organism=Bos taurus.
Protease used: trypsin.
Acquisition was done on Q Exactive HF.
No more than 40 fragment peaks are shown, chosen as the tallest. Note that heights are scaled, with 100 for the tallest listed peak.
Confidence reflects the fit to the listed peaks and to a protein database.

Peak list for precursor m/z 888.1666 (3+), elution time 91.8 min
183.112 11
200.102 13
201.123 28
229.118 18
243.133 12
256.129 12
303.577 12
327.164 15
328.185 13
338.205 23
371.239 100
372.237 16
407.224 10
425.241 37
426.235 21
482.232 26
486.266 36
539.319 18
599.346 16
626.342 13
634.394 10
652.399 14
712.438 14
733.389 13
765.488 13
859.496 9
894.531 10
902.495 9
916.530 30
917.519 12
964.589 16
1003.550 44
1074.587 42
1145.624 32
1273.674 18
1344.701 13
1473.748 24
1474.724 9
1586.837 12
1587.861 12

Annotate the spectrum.
mz,ion
371.24,y3
486.27,y4
599.35,y5
712.44,y6
859.50,y7
916.53,y8
1003.55,y9
1074.59,y10
1145.62,y11
1273.67,y12
1344.70,y13
1473.75,y14
1586.84,y15
338.21,b3
425.24,b4
407.22,b4-18
733.39,b8-18
183.11,internal LS-18
200.10,internal AQ
201.12,internal LS
229.12,internal LD
243.13,internal LE
256.13,internal PGT
327.16,internal PGTA
426.24,internal PGTAV
539.32,internal PGTAVI

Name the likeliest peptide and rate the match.
(-17.03)-QLLSPGTAVILLEAQAASGFLLDPVR (prob. 0.99)

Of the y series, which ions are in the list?
y3, y4, y5, y6, y7, y8, y9, y10, y11, y12, y13, y14 and y15.

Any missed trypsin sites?
No site was missed.